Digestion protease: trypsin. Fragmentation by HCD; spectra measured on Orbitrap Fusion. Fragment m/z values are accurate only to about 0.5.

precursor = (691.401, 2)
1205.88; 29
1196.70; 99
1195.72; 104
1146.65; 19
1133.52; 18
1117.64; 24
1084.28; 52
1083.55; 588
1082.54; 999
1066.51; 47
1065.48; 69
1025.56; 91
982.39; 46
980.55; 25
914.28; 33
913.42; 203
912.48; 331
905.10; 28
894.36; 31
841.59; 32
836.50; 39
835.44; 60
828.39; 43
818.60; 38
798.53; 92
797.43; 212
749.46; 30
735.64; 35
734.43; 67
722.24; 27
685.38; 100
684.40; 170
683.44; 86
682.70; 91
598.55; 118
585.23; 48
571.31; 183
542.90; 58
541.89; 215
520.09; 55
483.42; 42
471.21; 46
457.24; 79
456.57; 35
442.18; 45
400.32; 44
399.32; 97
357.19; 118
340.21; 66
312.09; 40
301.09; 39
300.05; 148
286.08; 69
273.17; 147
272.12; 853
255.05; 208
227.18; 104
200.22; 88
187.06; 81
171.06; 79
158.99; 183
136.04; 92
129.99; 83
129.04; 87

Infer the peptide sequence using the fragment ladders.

Taking the precursor at m/z 691.401 with its charge of 2+, we get a neutral mass of 1380.787 Da.

In the y series, reading runs from the C-terminus and begins at water plus a proton (19.018):
y 457.24: +438.22 = residues left unassigned
y 571.31: +114.07 = N
y 684.40: +113.09 = L/I
y 797.43: +113.03 = L/I
y 912.48: +115.05 = D
y 1025.56: +113.08 = L/I
y 1082.54: +56.98 = G
y 1195.72: +113.18 = L/I
Final y -> MH+: 186.07 = W

b fragments, read from the N-terminus, starting with one proton (1.007):
b2 300.05: +299.04 = tentatively L/I + W, order unknown
b3 357.19: +57.14 = G
b5 585.23: +228.04 = tentatively D + L/I, or E + V, or M + P, or N + N, order unknown
b 982.39: +397.16 = residues left unassigned
From: last b ion; to: whole peptide (MH+ - H2O); difference: 381.39 = residues left unassigned

Across the two ladders, b 982.39 to the complement of y 457.24: 56.83 = G

So far the sequence reads WLGLDLLNG[381.39 Da], with masses in place of the unread parts. Each L may be isoleucine.

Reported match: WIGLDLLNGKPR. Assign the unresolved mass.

The gap of 381.39 is KPR, calculated 381.249.
Total: 1380.788 Da calculated, 1380.787 Da from the precursor.

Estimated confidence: 0.99
Labelled peaks: 255.05: y2-NH3, 272.12: y2 or a2, 300.05: b2, 357.19: b3, 399.32: y7++, 442.18: a4, 457.24: y4, 541.89: y10++, 571.31: y5, 585.23: b5, 598.55: y11++, 684.40: y6, 685.38: y6 isotope, 797.43: y7, 798.53: y7 isotope, 912.48: y8, 913.42: y8 isotope, 982.39: b9, 1025.56: y9, 1065.48: y10-NH3, 1066.51: y10-NH3 isotope, 1082.54: y10, 1083.55: y10 isotope, 1195.72: y11